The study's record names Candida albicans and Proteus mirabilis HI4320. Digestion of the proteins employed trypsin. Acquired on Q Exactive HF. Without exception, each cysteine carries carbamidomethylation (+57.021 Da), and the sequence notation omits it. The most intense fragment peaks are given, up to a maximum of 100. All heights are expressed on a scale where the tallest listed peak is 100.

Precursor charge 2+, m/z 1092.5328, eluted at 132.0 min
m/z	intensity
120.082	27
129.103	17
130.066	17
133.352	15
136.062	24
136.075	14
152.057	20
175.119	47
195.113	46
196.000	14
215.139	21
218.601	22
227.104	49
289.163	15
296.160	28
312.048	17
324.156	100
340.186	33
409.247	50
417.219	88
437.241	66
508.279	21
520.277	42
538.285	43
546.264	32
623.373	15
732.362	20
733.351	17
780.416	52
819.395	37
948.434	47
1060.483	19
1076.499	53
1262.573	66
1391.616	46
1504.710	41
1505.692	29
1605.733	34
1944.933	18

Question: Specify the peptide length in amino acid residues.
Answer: It contains 20 residues.

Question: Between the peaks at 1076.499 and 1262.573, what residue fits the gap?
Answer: The step is 186.074; tryptophan (W) has residue mass 186.079 and matches it.

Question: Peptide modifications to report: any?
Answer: No, none to report.

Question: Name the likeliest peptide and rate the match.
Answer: AAPPELTLEWQESSVEGANR [99%]

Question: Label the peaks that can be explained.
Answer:
| m/z | ion |
|---|---|
| 175.119 | y_1 |
| 289.163 | y_2 |
| 324.156 | internal-PPE |
| 340.186 | internal-PEL |
| 417.219 | y_4 |
| 437.241 | internal-PPEL |
| 538.285 | internal-PPELT |
| 546.264 | y_5 |
| 732.362 | y_7 |
| 819.395 | y_8 |
| 948.434 | y_9 |
| 1076.499 | y_10 |
| 1262.573 | y_11 |
| 1391.616 | y_12 |
| 1504.710 | y_13 |
| 1605.733 | y_14 |
| 1944.933 | y_17 |

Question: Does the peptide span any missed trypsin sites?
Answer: None.

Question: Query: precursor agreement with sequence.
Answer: The theoretical value, m/z 1092.5320, yields a relative error of +0.7 ppm.

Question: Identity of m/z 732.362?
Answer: m/z 732.362 is assigned as y_7, that is, the last 7 residues (SVEGANR), charge 1+.

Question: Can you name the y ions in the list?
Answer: y1, y2, y4, y5, y7, y8, y9, y10, y11, y12, y13, y14 and y17.